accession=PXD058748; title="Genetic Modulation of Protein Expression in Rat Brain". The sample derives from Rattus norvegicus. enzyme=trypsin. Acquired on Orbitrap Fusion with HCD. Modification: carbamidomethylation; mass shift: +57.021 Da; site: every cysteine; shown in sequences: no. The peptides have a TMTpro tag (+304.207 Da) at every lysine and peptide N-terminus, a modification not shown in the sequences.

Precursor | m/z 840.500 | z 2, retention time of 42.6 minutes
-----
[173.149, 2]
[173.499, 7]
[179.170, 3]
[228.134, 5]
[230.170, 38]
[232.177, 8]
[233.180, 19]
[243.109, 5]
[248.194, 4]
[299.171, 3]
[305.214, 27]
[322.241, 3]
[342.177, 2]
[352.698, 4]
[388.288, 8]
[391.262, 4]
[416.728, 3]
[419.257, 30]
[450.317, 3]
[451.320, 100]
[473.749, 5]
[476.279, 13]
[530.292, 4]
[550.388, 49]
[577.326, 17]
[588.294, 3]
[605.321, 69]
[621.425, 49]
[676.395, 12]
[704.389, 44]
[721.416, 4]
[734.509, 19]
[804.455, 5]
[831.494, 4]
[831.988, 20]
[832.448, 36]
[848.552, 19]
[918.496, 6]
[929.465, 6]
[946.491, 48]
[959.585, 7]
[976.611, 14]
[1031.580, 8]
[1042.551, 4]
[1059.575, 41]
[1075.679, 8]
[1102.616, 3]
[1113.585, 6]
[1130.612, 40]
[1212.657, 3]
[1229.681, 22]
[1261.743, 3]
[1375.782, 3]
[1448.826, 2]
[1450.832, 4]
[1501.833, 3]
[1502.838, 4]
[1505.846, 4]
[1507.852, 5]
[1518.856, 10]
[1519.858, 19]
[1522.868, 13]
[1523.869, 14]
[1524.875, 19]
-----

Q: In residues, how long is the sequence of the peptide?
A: The peptide is 10 residues long.

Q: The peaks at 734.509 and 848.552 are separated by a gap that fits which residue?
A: Gap 114.043: asparagine (N), residue mass 114.043.

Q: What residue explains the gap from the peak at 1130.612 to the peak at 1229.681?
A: A difference of 99.069 is observed; it matches valine (V), residue mass 99.068.

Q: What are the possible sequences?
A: NGEVQNLAVK
How sure: 0.99

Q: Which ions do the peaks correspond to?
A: y1 = 451.320, b3 = 605.321, y2 = 550.388, y3 = 621.425, b6 = 946.491, b4 = 704.389, b7 = 1059.575, b8 = 1130.612, b5 = 832.448, b1 = 419.257, intact tag = 305.214, b9 = 1229.681, prec-NH3++ = 831.988, y4 = 734.509, y5 = 848.552, a3 = 577.326, y6 = 976.611, b2 = 476.279, a4 = 676.395, y7 = 1075.679, a7 = 1031.580, y6-NH3 = 959.585, b6-NH3 = 929.465, a6 = 918.496, b8-NH3 = 1113.585, a5 = 804.455, internal VQ = 228.134, internal QN = 243.109, b7-NH3 = 1042.551, a1 = 391.262, prec-H2O++ = 831.494, y9 = 1261.743, b9-NH3 = 1212.657, internal NLA = 299.171, a8 = 1102.616, b3-NH3 = 588.294, internal VQN = 342.177

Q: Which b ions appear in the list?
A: b1, b2, b3, b4, b5, b6, b7, b8 and b9.

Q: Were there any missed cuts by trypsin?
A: Missed sites: 0.

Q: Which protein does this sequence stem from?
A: Cullin-associated NEDD8-dissociated protein 1 (Cand1, P97536), residues 61 to 70.